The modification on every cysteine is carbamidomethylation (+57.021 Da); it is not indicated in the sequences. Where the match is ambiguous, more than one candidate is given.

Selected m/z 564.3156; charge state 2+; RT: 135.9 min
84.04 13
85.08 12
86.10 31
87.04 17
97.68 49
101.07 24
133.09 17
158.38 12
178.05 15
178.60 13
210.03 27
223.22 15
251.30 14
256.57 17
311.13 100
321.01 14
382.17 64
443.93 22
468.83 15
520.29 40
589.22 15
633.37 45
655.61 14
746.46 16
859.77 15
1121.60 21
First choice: (pyro)-QAQALIMLTR
Match probability: 0.90
Competing matches: none close
Modifications: cyclisation to pyroglutamate on the N-terminus
Calculated mass: 1126.6169 Da
Mass error: -0.2 ppm
Intensity explained: 51%
Observed mass: 1126.617 Da
Peak identities:
311.13: b3
382.17: b4
633.37: y5
520.29: y4
86.10: immonium L/I
101.07: immonium Q
746.46: y6
84.04: a1

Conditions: Organisms in this study: Leishmania tarentolae and Trypanosoma cruzi cruzi. The digestion used trypsin. The peptides were measured on Q Exactive.